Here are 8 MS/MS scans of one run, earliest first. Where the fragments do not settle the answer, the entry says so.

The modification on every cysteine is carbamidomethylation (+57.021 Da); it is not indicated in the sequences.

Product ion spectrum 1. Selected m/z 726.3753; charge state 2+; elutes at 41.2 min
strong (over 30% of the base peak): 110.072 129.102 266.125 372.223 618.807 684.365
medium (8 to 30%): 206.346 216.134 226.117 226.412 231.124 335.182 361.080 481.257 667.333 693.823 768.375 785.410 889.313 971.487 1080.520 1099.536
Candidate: KGRHDSSDLSPPR (prob. 30%)
Peak identities: 684.37 y6 | 768.38 b7 | 667.33 y6-NH3 | 110.07 imm(H)

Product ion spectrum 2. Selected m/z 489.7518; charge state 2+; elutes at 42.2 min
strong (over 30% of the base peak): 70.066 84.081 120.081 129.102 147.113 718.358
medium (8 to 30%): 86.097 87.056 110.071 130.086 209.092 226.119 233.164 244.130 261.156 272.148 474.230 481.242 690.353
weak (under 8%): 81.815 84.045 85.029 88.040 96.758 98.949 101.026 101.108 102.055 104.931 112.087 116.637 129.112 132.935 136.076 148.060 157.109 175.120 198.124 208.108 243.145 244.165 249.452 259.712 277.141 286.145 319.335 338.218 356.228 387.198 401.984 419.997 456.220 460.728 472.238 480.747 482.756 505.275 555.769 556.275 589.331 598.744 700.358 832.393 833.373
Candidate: RTESPFNK (prob. 80%)
Peak identities: 147.11 y1 | 261.16 y2 | 505.28 y4 | 387.20 b3 | 474.23 b4 | 286.15 b5(2+) | 832.39 b7 | 129.10 y1-H2O | 130.09 y1-NH3 | 243.15 y2-H2O | 244.13 y2-NH3 | 456.22 b4-H2O | 277.14 b5-H2O(2+) | 129.11 a1 | 480.75 p-H2O(2+) | 481.24 p-NH3(2+) | 70.07 imm(P) | 84.05 imm(E-H2O) | 84.08 imm(K-NH3) | 87.06 imm(N) | 101.11 imm(K) | 102.06 imm(E) | 112.09 imm(R-NH3) | 120.08 imm(F)

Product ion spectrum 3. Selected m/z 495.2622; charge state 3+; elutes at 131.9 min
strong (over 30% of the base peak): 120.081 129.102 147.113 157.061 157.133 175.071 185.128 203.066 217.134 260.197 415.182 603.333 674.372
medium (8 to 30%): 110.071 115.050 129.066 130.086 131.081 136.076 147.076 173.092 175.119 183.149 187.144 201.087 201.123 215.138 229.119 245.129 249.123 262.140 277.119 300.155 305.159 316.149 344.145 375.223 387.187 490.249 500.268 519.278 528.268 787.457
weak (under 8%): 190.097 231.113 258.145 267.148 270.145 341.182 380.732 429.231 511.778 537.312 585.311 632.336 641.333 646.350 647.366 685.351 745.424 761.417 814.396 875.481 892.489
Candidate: not identified

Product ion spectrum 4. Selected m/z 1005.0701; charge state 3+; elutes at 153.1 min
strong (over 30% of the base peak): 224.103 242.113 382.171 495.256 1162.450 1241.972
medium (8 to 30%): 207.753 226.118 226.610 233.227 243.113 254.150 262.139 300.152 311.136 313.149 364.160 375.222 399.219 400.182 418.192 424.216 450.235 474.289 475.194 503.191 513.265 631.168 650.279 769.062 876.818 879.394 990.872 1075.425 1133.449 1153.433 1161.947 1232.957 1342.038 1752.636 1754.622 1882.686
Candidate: not identified

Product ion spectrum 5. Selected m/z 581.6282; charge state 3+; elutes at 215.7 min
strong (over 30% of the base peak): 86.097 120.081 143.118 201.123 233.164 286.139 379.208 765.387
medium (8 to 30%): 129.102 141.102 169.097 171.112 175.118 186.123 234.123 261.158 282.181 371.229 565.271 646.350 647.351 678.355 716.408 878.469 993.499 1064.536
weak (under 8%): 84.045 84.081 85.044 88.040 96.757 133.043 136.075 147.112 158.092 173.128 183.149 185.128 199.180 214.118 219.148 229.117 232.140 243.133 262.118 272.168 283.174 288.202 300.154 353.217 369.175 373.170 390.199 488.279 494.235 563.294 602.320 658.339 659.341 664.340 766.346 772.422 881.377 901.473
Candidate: SGAGGFGSRSLYNLGGNK with an M+1 precursor (prob. 45%)
Peak identities: 147.11 y1 | 261.16 y2 | 488.28 y5 | 602.32 y6 | 765.39 y7 | 878.47 y8 | 129.10 y1-H2O | 262.12 int(GGF) | 84.08 imm(K-NH3) | 86.10 imm(L/I) | 120.08 imm(F) | 136.08 imm(Y)
Further peaks fit a co-eluting peptide: VADISLADFGR, charge 2, m/z 582.31; its peaks: 171.11 b2 | 175.12 y1 | 232.14 y2 | 286.14 b3 | 379.21 y3 | 494.24 y4 | 565.27 y5 | 678.36 y6 | 993.50 y9 | 1064.54 y10

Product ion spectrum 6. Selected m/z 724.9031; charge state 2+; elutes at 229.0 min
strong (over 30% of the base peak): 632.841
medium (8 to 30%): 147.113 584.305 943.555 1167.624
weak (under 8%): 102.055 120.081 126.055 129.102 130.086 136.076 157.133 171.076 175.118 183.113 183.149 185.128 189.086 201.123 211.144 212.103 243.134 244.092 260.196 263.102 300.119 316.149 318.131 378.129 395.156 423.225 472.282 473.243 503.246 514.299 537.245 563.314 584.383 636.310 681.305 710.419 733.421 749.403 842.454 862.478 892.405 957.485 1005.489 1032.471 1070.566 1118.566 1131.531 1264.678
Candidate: unassigned

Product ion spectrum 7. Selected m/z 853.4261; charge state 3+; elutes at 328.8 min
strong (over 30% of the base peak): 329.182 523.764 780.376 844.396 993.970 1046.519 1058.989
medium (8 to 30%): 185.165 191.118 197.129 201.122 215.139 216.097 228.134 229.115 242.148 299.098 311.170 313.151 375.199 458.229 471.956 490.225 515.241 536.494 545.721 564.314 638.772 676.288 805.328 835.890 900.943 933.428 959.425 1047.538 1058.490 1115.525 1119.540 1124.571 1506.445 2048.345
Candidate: no peptide assigned

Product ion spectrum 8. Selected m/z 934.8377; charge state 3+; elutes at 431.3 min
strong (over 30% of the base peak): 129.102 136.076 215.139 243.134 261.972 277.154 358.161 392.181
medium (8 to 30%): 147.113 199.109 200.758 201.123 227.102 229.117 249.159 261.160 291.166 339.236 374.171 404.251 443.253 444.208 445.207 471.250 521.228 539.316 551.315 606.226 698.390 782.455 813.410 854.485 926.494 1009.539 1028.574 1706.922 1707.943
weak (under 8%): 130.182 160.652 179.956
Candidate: KHVWGRVISFANLQAQAFAHIHSGK (prob. 60%)
Peak identities: 147.11 y1 | 291.17 y3 | 551.32 b4 | 698.39 b12(2+) | 1707.94 b15 | 854.49 b15(2+) | 129.10 y1-H2O

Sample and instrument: The analysed material came from Trichoplax sp. H2. Peptides were generated by digestion with trypsin. Note that the data were acquired on Q Exactive with HCD fragmentation.